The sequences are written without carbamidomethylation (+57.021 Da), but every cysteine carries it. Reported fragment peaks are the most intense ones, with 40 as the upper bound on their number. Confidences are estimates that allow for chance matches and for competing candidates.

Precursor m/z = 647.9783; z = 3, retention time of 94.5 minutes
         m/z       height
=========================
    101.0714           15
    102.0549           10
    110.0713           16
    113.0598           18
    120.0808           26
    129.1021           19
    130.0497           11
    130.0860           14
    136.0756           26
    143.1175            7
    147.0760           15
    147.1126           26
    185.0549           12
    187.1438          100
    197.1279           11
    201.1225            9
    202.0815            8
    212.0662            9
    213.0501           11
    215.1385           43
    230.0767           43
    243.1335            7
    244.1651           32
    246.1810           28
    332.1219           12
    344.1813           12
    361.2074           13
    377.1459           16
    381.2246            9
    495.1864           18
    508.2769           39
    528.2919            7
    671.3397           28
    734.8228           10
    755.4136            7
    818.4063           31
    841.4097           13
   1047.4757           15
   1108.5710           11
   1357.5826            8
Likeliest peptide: TLEIQEDENDNLFHPK (almost certain, 99%)
Modifications: none | Precursor error: +0.8 ppm | Protein: Fibronectin type III domain-containing protein 3B (FNDC3B, Q53EP0) | Residues: 510-525 | Precursor neutral mass: 1940.913 Da | Stretches of unproven order: T1-L2, I4-D10, N11-L12
Explained peaks: y1 (147.1126) | y2 (244.1651) | y3 (381.2246) | y4 (528.2919) | y6 (755.4136) | b2 (215.1385) | b3 (344.1813) | y1-H2O (129.1021) | y1-NH3 (130.0860) | y12-NH3²⁺ (734.8228) | b2-H2O (197.1279) | a2 (187.1438) | internal-ND-CO (202.0815) | internal-ND (230.0767) | internal-LE (243.1335) | imm. Q (101.0714) | imm. E (102.0549) | imm. H (110.0713) | imm. F (120.0808)

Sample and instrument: organism=Homo sapiens. Conditions of this sample: method: Q Exactive, LC-MS/MS. Dissociation method: HCD.